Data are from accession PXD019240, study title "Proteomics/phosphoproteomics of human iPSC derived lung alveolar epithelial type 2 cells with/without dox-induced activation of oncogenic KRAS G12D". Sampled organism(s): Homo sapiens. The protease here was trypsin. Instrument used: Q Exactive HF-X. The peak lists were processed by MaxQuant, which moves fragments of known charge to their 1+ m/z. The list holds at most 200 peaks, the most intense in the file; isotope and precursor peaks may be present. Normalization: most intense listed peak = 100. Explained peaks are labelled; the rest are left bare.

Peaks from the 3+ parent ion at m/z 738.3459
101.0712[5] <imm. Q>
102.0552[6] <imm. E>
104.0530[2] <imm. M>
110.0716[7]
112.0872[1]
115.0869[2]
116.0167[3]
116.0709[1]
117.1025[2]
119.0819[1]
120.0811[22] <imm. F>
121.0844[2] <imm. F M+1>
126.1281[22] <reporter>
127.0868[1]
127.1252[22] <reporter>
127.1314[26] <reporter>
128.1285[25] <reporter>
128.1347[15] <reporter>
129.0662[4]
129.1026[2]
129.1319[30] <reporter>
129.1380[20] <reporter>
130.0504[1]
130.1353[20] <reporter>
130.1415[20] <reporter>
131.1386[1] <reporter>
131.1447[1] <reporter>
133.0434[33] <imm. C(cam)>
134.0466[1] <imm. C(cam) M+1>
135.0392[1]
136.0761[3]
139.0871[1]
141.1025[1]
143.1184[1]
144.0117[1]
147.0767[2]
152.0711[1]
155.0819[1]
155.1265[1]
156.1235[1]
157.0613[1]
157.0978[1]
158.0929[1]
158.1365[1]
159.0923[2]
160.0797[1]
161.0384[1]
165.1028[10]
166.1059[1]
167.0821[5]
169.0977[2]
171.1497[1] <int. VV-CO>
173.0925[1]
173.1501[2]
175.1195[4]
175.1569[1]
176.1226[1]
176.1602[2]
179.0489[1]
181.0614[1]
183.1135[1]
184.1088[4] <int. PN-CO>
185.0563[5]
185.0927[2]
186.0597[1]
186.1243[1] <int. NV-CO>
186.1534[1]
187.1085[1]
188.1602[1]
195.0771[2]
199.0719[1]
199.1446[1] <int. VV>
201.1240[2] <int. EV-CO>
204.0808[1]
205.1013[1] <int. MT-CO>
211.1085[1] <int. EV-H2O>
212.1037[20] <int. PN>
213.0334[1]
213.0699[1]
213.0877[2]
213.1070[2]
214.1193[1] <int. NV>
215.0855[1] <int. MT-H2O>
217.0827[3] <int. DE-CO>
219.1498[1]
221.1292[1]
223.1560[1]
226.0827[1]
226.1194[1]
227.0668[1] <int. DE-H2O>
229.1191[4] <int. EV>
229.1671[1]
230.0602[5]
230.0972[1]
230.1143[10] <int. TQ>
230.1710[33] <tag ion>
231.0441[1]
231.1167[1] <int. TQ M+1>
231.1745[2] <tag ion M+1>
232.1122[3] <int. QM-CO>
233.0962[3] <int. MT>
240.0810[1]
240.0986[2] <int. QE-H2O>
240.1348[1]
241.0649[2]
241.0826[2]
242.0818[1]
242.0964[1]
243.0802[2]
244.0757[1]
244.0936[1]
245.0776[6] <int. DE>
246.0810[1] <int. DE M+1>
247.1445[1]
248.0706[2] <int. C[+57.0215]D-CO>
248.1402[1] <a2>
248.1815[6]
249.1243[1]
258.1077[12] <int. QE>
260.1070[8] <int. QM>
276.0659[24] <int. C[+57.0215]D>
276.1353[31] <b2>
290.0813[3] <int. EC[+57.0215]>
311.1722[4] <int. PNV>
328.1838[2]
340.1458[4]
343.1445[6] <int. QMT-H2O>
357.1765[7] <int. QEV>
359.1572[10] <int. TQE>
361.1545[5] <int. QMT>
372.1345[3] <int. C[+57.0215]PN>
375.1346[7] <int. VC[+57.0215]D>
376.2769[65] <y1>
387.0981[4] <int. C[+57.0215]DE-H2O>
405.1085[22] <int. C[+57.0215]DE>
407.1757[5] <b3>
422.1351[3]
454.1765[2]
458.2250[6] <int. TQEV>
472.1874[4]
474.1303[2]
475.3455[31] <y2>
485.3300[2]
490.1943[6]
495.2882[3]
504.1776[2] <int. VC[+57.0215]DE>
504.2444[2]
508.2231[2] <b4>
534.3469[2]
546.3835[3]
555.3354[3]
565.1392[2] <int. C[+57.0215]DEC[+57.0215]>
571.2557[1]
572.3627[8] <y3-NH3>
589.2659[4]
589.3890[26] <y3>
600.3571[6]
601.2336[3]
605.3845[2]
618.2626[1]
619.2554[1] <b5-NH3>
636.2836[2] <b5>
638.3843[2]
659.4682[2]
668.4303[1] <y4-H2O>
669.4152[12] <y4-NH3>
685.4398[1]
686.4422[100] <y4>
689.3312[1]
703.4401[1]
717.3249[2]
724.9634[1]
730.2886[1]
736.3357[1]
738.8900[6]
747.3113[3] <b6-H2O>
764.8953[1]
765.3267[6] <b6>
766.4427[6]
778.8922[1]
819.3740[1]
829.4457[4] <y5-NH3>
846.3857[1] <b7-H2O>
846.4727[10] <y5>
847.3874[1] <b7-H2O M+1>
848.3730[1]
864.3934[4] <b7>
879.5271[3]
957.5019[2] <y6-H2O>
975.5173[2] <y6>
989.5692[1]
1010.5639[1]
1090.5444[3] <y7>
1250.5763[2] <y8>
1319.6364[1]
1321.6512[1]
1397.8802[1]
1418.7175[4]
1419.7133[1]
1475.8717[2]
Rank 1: FQMTQEVVC[+57.0215]DEC[+57.0215]PNVK[+229.1629]
ID confidence: 99%
Other possibilities: n/a
Modified residues: carbamidomethylation on C9, carbamidomethylation on C12 and a TMT 6/10/11-plex tag on K16; Chemical formula: C90[13C]4H150N23[15N]O31S3; Monoisotopic mass: 2212.0166 Da; Backbone bonds with an ion: 14 of 15; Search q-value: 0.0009; From protein: DnaJ homolog subfamily B member 11 (DNAJB11, Q9UBS4); Position in protein: 185-200; Taxon: Homo sapiens; Neutral mass: 2212.016 Da